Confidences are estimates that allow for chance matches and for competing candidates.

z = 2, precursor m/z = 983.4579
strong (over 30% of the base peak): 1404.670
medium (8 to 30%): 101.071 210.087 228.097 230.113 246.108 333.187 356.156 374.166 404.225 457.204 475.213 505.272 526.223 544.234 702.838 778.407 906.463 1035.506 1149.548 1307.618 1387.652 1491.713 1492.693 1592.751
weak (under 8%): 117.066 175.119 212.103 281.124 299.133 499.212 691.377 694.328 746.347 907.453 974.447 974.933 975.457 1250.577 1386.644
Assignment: [+57.0215]-STQTSPGTNEQSSVTASAR (0.65); or anything else (0.35)
Observed mass: 1964.901 Da
Annotated peaks:
175.12 y_1
333.19 y_3
404.23 y_4
505.27 y_5
691.38 y_7
778.41 y_8
906.46 y_9
1035.51 y_10
1149.55 y_11
1307.62 y_13
1404.67 y_14
702.84 y_14 2+
1491.71 y_15
1592.75 y_16
246.11 b_2
374.17 b_3
475.21 b_4
1387.65 y_14-NH3
694.33 y_14-NH3 2+
228.10 b_2-H2O
356.16 b_3-H2O
457.20 b_4-H2O
544.23 b_5-H2O
117.07 a_1
974.45 parent-H2O 2+
212.10 internal-TQ-H2O
230.11 internal-TQ
499.21 internal-PGTNE
101.07 immonium Q

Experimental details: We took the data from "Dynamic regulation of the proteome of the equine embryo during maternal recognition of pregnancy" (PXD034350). Sample origin: Equus caballus. Sample conditions: material: embryo (conceptus). Digestion of the proteins employed trypsin. The instrument in this experiment was Q Exactive HF; ions were fragmented by HCD.